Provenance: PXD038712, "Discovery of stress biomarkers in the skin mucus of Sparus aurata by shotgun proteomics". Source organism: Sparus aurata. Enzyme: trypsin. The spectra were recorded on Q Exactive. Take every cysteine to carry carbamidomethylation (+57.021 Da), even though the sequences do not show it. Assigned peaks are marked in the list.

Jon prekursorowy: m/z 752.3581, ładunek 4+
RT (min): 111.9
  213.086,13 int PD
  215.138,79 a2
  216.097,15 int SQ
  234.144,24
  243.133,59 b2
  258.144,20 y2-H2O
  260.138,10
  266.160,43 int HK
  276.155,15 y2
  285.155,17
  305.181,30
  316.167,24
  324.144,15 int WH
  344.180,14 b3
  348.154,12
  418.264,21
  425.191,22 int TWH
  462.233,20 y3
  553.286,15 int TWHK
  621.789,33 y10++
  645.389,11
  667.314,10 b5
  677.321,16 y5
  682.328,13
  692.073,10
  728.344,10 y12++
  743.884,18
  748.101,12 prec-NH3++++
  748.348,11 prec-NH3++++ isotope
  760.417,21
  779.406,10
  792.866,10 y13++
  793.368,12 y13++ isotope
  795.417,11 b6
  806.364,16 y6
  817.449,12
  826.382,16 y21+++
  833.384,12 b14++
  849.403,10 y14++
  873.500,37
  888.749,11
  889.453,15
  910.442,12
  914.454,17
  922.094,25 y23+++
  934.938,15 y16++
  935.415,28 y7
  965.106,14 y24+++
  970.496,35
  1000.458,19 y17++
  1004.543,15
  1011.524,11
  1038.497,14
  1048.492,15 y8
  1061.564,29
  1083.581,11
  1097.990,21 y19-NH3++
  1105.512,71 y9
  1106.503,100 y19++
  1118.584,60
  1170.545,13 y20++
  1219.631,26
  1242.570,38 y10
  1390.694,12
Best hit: IETWHKPDMGNLENVHGLEESQWEK (99%)
Molecular formula: C132H196N36O43S | Matched intensity: 62% | Cleavages seen: 20 of 24 | Precursor neutral mass: 3005.403 Da | Order not fixed by the main ion series: P7-D8, G10-N11, S21-Q22, E24-K25
Probable co-eluting peptide: IGNTGGMLDNILASK, 2+, precursor 752.40. Ions: 234.144 (y2), 285.155 (b3), 305.181 (y3), 418.264 (y4), 645.389 (y6), 760.417 (y7), 873.500 (y8), 1004.543 (y9), 1061.564 (y10), 1118.584 (y11), 1219.631 (y12), 1390.694 (y14)